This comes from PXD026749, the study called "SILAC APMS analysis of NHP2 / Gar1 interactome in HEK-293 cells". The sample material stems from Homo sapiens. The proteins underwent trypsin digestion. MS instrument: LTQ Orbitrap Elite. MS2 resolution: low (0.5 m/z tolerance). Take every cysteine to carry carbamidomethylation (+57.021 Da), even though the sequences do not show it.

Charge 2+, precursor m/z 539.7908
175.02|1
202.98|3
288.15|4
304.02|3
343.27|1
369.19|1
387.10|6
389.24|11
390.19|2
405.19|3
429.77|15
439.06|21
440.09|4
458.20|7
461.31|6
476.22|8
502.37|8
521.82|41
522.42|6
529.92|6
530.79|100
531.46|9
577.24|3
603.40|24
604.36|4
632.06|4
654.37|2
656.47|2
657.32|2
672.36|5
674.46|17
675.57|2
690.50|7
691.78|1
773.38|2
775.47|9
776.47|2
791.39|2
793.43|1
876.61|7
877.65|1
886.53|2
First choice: VSSLDTSTHK(+4)
Probability correct: 55%
Competing matches: MTRITPTMK - 10%
Measured neutral mass: 1077.567 Da
Peak labels for the first candidate:
175.02|1 ?
202.98|3 ?
288.15|4 y2
304.02|3 ?
343.27|1 ?
369.19|1 ?
387.10|6 b4
389.24|11 y3
390.19|2 y3 isotope
405.19|3 ?
429.77|15 ?
439.06|21 ?
440.09|4 ?
458.20|7 y4-H2O
461.31|6 ?
476.22|8 y4
502.37|8 b5
521.82|41 ?
522.42|6 ?
529.92|6 ?
530.79|100 prec-H2O(2+)
531.46|9 ?
577.24|3 y5
603.40|24 b6
604.36|4 b6 isotope
632.06|4 ?
654.37|2 ?
656.47|2 ?
657.32|2 ?
672.36|5 b7-H2O
674.46|17 y6-H2O
675.57|2 y6-H2O isotope
690.50|7 b7
691.78|1 ?
773.38|2 ?
775.47|9 ?
776.47|2 ?
791.39|2 b8
793.43|1 ?
876.61|7 ?
877.65|1 ?
886.53|2 ?